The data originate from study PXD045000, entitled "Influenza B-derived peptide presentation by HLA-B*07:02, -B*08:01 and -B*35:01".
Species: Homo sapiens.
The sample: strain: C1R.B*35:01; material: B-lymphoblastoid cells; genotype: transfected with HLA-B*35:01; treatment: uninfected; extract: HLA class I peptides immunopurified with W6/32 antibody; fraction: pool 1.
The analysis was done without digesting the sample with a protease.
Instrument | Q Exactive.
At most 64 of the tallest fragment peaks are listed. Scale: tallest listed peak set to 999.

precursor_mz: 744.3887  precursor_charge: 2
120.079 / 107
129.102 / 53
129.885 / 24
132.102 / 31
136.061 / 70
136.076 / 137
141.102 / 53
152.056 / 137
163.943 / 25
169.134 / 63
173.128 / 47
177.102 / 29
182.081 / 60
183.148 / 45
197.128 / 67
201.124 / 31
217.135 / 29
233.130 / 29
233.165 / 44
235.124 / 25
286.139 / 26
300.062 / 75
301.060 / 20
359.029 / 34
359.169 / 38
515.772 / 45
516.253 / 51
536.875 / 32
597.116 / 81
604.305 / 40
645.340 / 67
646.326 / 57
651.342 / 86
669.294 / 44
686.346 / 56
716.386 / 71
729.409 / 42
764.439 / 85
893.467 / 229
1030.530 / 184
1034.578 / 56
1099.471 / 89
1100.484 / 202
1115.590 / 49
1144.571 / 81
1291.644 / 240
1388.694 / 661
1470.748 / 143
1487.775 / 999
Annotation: 120.08 [immonium F], 136.08 [immonium Y], 169.13 [a2], 182.08 [y1], 197.13 [b2], 359.17 [int. PFN], 515.77 [y8++], 645.34 [b11-NH3++], 646.33 [y10++], 651.34 [y5], 686.35 [y11-NH3++], 764.44 [y6], 893.47 [y7], 1030.53 [y8], 1144.57 [y9], 1291.64 [y10], 1388.69 [y11]
Proposed peptide: VPFNHEILREAY [99%]
Modified residues: none
Share of listed intensity explained: 45%
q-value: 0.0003
From protein: COP9 signalosome complex subunit 6 (COPS6, Q7L5N1)
Protein positions: 250-261
Measured neutral mass: 1486.763 Da